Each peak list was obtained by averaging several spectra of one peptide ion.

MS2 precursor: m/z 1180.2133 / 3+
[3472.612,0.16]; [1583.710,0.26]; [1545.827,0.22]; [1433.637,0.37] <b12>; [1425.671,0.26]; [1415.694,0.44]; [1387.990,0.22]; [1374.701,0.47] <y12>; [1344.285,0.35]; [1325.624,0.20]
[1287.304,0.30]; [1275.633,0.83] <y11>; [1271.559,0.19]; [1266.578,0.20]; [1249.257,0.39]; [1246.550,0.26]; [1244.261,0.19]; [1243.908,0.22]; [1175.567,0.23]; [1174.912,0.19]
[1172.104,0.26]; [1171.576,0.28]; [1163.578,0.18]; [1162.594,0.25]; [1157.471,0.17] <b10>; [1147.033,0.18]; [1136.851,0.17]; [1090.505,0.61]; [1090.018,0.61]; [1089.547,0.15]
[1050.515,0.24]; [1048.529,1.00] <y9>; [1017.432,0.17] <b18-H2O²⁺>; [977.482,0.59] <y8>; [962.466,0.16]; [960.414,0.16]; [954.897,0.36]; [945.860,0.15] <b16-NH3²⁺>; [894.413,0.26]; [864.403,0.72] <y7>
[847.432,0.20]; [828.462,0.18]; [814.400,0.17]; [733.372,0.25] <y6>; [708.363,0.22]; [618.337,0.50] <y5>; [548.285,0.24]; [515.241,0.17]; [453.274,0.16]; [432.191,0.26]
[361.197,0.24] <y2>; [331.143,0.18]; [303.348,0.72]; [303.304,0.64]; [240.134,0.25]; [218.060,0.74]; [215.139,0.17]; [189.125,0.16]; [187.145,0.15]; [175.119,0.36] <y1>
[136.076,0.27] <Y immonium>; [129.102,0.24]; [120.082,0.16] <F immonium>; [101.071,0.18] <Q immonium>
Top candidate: DTFDPTHDLDLYC(+57.02)DQASGLVNIAIMDGTVWR
Probability: 90%
Molecular formula: C154H232N40O52S2
Bonds covered: 11 of 30

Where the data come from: The origin of the sample is Escherichia coli. Which fragmentation method? HCD.